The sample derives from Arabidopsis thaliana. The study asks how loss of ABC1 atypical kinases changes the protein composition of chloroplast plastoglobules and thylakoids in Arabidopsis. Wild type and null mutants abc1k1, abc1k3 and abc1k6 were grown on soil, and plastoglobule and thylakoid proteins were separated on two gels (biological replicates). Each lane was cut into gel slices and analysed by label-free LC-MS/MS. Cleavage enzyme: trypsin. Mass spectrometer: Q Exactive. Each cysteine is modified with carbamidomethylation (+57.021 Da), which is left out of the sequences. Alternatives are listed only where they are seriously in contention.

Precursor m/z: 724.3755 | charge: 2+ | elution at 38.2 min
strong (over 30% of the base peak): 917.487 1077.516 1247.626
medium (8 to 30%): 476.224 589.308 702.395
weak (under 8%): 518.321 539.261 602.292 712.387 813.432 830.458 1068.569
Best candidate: SLGICSQLIWDR
Assignment confidence: confident, 99%
Not ruled out: none close
Chemical formula: C63H102N18O19S | Calculated monoisotopic mass: 1446.7289 Da | Precursor error: +5.2 ppm | Cleavages seen: 7 of 11 | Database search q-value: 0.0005 | Residues whose order the peaks leave open: S1-L2, G3-I4, W10-R12
Fragment matches: 1077.516 (y8), 1247.626 (y10), 917.487 (y7), 476.224 (y3), 702.395 (y5), 589.308 (y4), 830.458 (y6), 813.432 (y6-NH3), 539.261 (y8++)